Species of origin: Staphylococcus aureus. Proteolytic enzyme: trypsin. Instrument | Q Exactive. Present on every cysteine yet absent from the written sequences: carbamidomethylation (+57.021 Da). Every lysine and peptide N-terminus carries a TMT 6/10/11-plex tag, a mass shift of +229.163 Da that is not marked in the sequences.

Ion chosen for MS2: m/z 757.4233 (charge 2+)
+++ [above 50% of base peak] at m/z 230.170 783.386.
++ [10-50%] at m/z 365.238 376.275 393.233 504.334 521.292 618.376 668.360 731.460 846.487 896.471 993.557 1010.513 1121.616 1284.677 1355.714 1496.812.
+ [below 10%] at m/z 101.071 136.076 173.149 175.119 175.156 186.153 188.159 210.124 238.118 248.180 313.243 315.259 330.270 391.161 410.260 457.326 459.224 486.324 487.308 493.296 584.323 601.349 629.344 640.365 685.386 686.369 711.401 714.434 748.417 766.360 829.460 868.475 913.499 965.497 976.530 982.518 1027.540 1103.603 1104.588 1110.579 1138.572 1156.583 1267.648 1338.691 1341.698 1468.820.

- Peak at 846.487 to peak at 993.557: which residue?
  Delta = 147.070; match: phenylalanine (F) (residue mass 147.068).

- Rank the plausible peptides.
  YQFDINQK
Posterior probability: 0.99

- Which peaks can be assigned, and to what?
  101.07: immonium Q | 136.08: immonium Y | 230.17: cleaved tag | 365.24: a1 | 376.28: y1 | 391.16: internal QFD | 393.23: b1 | 486.32: y2-H2O | 487.31: y2-NH3 | 493.30: a2 | 504.33: y2 | 521.29: b2 | 601.35: y3-NH3 | 618.38: y3 | 640.37: a3 | 668.36: b3 | 714.43: y4-NH3 | 731.46: y4 | 748.42: precursor-H2O²⁺ | 766.36: b4-NH3 | 783.39: b4 | 829.46: y5-NH3 | 846.49: y5 | 868.48: a5 | 896.47: b5 | 976.53: y6-NH3 | 982.52: a6 | 993.56: y6 | 1010.51: b6 | 1103.60: y7-H2O | 1104.59: y7-NH3 | 1110.58: a7 | 1121.62: y7 | 1138.57: b7

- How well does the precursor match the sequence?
  m/z (calc) = 757.4244; error = -1.4 ppm.